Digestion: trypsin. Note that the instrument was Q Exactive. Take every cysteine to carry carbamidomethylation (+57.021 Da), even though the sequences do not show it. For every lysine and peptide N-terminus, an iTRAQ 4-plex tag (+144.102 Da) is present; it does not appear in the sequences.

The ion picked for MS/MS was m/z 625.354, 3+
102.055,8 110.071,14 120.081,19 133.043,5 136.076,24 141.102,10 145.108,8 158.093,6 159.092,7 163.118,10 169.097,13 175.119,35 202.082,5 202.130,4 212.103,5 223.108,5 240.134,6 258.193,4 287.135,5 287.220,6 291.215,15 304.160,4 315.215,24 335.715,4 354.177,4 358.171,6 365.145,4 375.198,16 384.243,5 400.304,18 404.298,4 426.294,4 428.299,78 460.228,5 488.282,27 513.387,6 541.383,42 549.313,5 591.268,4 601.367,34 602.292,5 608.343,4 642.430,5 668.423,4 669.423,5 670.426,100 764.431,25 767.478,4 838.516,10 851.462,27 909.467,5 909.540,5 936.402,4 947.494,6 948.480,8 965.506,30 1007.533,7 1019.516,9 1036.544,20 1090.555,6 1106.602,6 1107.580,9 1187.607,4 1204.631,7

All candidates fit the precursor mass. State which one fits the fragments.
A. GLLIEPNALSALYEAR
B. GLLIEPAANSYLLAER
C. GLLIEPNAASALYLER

GLLIEPAANSYLLAER, choice B.

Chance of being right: 99%
Annotated peaks:
102.055  imm. E
136.076  imm. Y
141.102  PA-CO internal
145.108  whole tag
158.093  y1-NH3
169.097  PA internal
175.119  y1
202.082  NS internal
202.130  b1
240.134  PAA internal
287.135  y2-NH3
287.220  a2
304.160  y2
315.215  b2
354.177  PAAN internal
358.171  y3-NH3
365.145  NSY internal
375.198  y3
400.304  a3
428.299  b3
488.282  y4
513.387  a4
541.383  b4
601.367  y5
642.430  a5
670.426  b5
764.431  y6
767.478  b6
838.516  b7
851.462  y7
947.494  y8-H2O
948.480  y8-NH3
965.506  y8
1019.516  y9-NH3
1036.544  y9
1090.555  y10-NH3
1107.580  y10
1187.607  y11-NH3
1204.631  y11